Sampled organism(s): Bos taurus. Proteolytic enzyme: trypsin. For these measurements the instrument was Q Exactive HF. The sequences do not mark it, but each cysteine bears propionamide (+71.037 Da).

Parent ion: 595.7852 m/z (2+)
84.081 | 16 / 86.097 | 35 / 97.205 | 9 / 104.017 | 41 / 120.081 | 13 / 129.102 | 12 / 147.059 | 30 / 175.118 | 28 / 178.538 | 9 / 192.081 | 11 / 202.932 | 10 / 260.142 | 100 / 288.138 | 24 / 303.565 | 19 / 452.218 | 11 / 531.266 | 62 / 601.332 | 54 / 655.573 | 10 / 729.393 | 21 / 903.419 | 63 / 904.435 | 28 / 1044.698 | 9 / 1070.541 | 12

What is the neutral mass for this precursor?
1189.556 Da; that is (m/z − 1.00728) times 2.

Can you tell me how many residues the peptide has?
The peptide is 9 residues long.

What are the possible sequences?
CICQPSLER
Reliability: confident
Also possible: nothing close

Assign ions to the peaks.
  86.10 Imm-L/I
  147.06 a1
  175.12 y1
  260.14 a2
  288.14 b2
  452.22 y7 2+
  601.33 y5
  729.39 y6
  903.42 y7

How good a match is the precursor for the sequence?
The expected m/z is 595.7865, making the error -2.1 ppm.

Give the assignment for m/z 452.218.
The signal at m/z 452.218 corresponds to y7 2+, namely the last 7 residues (CQPSLER), charge 2+.